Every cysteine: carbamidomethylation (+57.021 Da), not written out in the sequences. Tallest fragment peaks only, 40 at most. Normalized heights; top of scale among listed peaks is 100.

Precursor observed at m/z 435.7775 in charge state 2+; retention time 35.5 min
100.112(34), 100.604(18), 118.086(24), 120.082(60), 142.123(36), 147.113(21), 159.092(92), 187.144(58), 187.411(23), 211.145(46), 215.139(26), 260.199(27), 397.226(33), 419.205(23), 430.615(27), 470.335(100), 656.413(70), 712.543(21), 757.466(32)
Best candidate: LTWPLIK
Match confidence: confident
Elemental formula: C44H71N9O9
Monoisotopic mass: 869.5375 Da
Error: +3.4 ppm
Intensity explained: 65%
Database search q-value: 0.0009
Residues whose order the peaks leave open: P4-L5
Ions assigned: [(147.11, "y(1)"), (159.09, "immonium W"), (187.14, "a(2)"), (211.15, "int. PL"), (215.14, "b(2)"), (260.20, "y(2)"), (397.23, "int. WPL"), (470.34, "y(4)"), (656.41, "y(5)"), (757.47, "y(6)")]

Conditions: Recorded for this sample: organism: Plasmodium falciparum; strain: NF54; extract: streptavidin pull-down of biotinylated proteins; method: nanoLC-MS/MS Orbitrap Exploris 480 DDA positive mode. Digestion: trypsin. Fragmented by HCD.